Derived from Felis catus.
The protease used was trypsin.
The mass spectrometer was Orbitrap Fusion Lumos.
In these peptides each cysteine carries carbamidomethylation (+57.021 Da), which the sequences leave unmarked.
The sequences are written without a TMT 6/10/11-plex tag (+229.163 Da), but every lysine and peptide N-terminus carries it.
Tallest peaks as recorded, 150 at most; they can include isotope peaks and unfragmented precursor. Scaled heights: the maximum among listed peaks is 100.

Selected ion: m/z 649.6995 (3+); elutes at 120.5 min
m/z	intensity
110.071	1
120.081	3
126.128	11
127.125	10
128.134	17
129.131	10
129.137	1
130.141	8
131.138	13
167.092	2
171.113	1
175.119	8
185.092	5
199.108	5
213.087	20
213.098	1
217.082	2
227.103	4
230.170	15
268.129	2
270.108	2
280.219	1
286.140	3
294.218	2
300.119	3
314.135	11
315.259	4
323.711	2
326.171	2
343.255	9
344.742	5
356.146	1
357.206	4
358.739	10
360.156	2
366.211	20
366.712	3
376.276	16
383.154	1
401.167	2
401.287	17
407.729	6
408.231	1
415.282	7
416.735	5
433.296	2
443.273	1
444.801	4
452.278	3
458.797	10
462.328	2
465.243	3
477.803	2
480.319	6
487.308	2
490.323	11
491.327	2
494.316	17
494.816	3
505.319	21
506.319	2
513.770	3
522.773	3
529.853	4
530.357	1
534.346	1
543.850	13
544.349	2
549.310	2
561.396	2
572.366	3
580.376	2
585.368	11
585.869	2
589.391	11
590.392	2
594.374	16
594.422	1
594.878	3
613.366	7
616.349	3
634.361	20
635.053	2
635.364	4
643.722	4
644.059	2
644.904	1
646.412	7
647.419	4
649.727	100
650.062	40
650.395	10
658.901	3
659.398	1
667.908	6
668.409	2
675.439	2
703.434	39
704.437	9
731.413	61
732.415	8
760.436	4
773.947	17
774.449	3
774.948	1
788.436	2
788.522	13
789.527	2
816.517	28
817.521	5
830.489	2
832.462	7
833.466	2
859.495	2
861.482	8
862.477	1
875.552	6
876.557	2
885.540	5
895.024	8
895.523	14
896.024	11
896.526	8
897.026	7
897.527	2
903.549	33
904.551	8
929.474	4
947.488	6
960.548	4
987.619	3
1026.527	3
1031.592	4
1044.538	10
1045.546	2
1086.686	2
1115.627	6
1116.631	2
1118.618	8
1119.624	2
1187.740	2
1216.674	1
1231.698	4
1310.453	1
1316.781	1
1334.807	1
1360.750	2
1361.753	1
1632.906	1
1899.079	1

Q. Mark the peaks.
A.
- y1 +K, 376.276
- y2 +E, 505.319
- y3 +E, 634.361
- y4 +P, 731.413
- y4²⁺, 366.211
- y5 +T, 832.462
- y5²⁺, 416.735
- y6 +D, 947.488
- y7 +P, 1044.538
- y7²⁺, 522.773
- b1 +I, 343.255
- b2 +F, 490.323
- b3 +V, 589.391
- b4 +G, 646.412
- b5 +G, 703.434
- b6 +L, 816.517
- b7 +S, 903.549
- b9 +PD, 1115.627
- b10 +T, 1216.674
- y2-H2O, 487.308
- y3-H2O, 616.349
- y4-H2O²⁺, 357.206
- y5-H2O²⁺, 407.729
- y6-H2O, 929.474
- y6-H2O²⁺, 465.243
- y7-H2O, 1026.527
- y7-H2O²⁺, 513.770
- b7-H2O, 885.540
- a1, 315.259
- a2, 462.328
- a3, 561.396
- a5, 675.439
- a6, 788.522
- a7, 875.552
- internal-GL, 171.113
- internal-SP, 185.092
- internal-TP, 199.108
- internal-PD, 213.087
- internal-DT, 217.082
- internal-PE, 227.103
- internal-SPD, 300.119
- internal-PDT, 314.135
- internal-PEE, 356.146
- internal-SPDT, 401.167
- imm. F, 120.081
- cleaved tag, 230.170
- reporter, 126.128
- reporter, 127.125
- reporter, 128.134
- reporter, 129.131
- reporter, 129.137
- reporter, 130.141
- reporter, 131.138
- y4²⁺ 13C, 366.712
- y5-H2O²⁺ 13C, 408.231
- b2 13C, 491.327
- y2 13C, 506.319
- b3 13C, 590.392
- y3 13C, 635.364
- b4 13C, 647.419
- b5 13C, 704.437
- y4 13C, 732.415
- a6 13C, 789.527
- b6 13C, 817.521
- y5 13C, 833.466
- a7 13C, 876.557
- b7 13C, 904.551
- y7 13C, 1045.546
- b9 13C, 1116.631

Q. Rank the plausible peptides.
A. IFVGGLSPDTPEEK - 0.99
Probable co-eluting peptide: KELSAVTFPDIIR, 3+, precursor 649.73. Ions: y1 175.119, y3 401.287, y5 613.366, y6 760.436, y7 861.482, y8 960.548, b5 987.619, y9 1031.592, b6 1086.686, y10 1118.618, b7 1187.740, y11 1231.698, b8 1334.807, y12 1360.750